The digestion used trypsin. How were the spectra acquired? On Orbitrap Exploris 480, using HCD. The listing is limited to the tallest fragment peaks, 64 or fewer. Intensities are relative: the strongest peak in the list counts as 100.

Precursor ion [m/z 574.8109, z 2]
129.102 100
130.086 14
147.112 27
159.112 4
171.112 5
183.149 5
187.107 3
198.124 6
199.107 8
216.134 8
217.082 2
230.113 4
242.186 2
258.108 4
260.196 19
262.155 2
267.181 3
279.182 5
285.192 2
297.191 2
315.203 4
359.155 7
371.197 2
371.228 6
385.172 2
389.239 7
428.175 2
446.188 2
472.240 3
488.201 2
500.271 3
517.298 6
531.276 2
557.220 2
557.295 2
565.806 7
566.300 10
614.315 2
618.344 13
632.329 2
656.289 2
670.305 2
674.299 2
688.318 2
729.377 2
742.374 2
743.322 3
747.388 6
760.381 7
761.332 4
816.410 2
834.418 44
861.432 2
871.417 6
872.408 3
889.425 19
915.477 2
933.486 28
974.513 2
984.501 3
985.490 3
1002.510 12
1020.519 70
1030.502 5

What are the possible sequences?
KSVSETQELK
How sure: secure

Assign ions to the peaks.
129.102 -> y1-H2O+, 130.086 -> y1-NH3+, 147.112 -> y1+, 159.112 -> int(SV-CO), 187.107 -> int(SV), 198.124 -> b2-H2O+, 199.107 -> b2-NH3+, 216.134 -> b2+, 217.082 -> int(SE), 230.113 -> int(TQ), 242.186 -> y2-H2O+, 258.108 -> int(QE), 260.196 -> y2+, 297.191 -> b3-H2O+, 315.203 -> b3+, 359.155 -> int(ETQ), 371.228 -> y3-H2O+, 389.239 -> y3+, 446.188 -> int(SETQ), 472.240 -> int(TQEL), 488.201 -> int(ETQE), 500.271 -> y4-NH3+, 517.298 -> y4+, 531.276 -> b5+, 565.806 -> prec-H2O++, 566.300 -> prec-NH3++, 614.315 -> b6-H2O+, 618.344 -> y5+, 632.329 -> b6+, 729.377 -> y6-H2O+, 742.374 -> b7-H2O+, 747.388 -> y6+, 760.381 -> b7+, 816.410 -> y7-H2O+, 834.418 -> y7+, 861.432 -> a8+, 871.417 -> b8-H2O+, 889.425 -> b8+, 915.477 -> y8-H2O+, 933.486 -> y8+, 974.513 -> a9+, 984.501 -> b9-H2O+, 985.490 -> b9-NH3+, 1002.510 -> b9+, 1020.519 -> y9+